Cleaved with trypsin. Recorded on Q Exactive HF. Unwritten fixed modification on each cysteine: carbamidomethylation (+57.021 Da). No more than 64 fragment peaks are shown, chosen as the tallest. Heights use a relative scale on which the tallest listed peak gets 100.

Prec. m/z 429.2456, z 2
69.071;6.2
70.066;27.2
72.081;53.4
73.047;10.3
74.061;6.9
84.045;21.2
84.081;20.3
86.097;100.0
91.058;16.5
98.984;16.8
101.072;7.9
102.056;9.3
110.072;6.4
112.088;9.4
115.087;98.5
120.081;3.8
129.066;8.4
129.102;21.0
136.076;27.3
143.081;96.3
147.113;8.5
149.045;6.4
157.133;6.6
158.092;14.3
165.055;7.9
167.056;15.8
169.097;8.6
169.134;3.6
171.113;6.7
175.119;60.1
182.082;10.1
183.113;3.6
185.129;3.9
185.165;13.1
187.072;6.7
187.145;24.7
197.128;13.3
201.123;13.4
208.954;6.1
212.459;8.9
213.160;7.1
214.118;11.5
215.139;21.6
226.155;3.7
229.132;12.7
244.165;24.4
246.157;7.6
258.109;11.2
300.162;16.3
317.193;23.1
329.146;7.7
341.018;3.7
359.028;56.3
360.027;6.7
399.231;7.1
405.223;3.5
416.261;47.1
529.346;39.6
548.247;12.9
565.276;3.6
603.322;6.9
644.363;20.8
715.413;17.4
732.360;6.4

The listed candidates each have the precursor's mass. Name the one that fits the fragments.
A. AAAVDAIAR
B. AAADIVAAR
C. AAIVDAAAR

B
Tally of matched b and y ions: 6 for A, 9 for B and 5 for C.

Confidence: 0.99
Ion assignments: 72.081 (immonium V), 86.097 (immonium L/I), 112.088 (immonium R-NH3), 115.087 (a2), 143.081 (b2), 158.092 (y1-NH3), 171.113 (internal VA), 175.119 (y1), 185.165 (internal IV-CO), 187.072 (internal AD), 213.160 (internal IV), 214.118 (b3), 229.132 (y2-NH3), 246.157 (y2), 258.109 (internal AAD), 317.193 (y3), 329.146 (b4), 399.231 (y4-NH3), 416.261 (y4), 529.346 (y5), 715.413 (y7)